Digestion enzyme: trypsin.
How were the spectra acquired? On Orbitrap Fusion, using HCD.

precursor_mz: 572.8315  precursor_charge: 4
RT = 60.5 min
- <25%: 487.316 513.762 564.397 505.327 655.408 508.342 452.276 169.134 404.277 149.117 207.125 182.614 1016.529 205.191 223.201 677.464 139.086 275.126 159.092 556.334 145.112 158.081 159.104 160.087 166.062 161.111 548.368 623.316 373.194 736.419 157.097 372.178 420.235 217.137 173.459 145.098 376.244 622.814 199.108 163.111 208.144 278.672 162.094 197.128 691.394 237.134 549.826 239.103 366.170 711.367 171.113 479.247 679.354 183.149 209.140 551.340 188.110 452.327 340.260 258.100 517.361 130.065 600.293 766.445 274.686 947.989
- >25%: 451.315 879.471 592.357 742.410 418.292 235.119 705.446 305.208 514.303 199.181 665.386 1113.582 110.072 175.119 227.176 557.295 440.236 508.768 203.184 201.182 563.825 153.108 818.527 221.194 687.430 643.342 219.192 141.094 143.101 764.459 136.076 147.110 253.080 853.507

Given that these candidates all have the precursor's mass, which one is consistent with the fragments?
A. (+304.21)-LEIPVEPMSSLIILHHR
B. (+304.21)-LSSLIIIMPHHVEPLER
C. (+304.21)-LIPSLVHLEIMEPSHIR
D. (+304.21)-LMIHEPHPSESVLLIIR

Option B. Ion types: b and y; matched: 3 for A, 17 for B, 3 for C and 2 for D.

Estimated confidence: 99%
Explained peaks: 110.072 [Imm-H], 175.119 [y1], 340.260 [internal-LII], 372.178 [internal-PHH], 418.292 [b1], 440.236 [y7(2+)], 479.247 [internal-IMPH], 487.316 [b2-H2O], 505.327 [b2], 508.768 [y8(2+)], 514.303 [y4], 557.295 [y9(2+)], 592.357 [b3], 600.293 [internal-PHHVE], 622.814 [y10(2+)], 623.316 [y10(2+)+i], 643.342 [y5], 679.354 [y11(2+)], 687.430 [b4-H2O], 705.446 [b4], 742.410 [y6], 818.527 [b5], 879.471 [y7], 1016.529 [y8], 1113.582 [y9]